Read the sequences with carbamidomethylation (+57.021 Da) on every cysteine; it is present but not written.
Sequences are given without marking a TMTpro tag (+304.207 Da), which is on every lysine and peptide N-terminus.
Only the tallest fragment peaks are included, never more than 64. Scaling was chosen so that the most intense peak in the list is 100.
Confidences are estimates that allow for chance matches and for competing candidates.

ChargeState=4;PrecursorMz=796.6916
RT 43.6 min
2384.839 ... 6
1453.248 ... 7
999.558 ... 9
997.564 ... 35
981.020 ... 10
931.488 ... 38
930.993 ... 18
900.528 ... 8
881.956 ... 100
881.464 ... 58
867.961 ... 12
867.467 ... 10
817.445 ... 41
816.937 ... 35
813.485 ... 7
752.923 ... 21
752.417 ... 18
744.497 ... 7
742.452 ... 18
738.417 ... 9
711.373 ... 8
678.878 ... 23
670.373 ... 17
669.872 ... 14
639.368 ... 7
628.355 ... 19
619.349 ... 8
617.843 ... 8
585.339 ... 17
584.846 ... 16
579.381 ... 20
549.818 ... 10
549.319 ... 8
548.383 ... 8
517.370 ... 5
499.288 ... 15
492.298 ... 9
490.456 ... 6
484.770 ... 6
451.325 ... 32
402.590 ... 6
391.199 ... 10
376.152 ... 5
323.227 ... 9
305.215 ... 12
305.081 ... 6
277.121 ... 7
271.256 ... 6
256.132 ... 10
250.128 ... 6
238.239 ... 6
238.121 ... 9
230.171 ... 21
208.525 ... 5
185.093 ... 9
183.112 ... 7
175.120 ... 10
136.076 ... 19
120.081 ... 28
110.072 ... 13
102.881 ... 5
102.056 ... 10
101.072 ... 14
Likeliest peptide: MDKNASTFEEVVQVPSAYQK
Estimated confidence: almost certain
Modified residues: only the fixed ones; Elemental formula: C123[13C]21H230N28[15N]6O43S; Explained intensity: 62%; Bonds covered: 15 of 19; Protein: Src substrate cortactin (Cttn, Q60598); Protein's organism: Mus musculus; Residues the ladder does not order: M1-K3, V12-V14
Fragment assignments: 451.325 is y1; 579.381 is y2; 742.452 is y3; 813.485 is y4; 900.528 is y5; 997.564 is y6; 499.288 is y6 2+; 492.298 is b3 2+; 549.319 is b4 2+; 584.846 is b5 2+; 628.355 is b6 2+; 678.878 is b7 2+; 752.417 is b8 2+; 816.937 is b9 2+; 881.464 is b10 2+; 930.993 is b11 2+; 619.349 is b6-H2O 2+; 669.872 is b7-H2O 2+; 670.373 is b7-NH3 2+; 185.093 is int(PS); 238.121 is int(PSA-H2O); 256.132 is int(PSA); 277.121 is int(FE); 101.072 is immonium Q; 102.056 is immonium E; 120.081 is immonium F; 136.076 is immonium Y; 305.215 is whole tag; 752.923 is b8 2+ 13C; 817.445 is b9 2+ 13C; 931.488 is b11 2+ 13C

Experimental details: Sample origin: Mus musculus. Sample details: material: medial prefrontal cortex. Enzyme: trypsin. Data acquired on Orbitrap Fusion Lumos.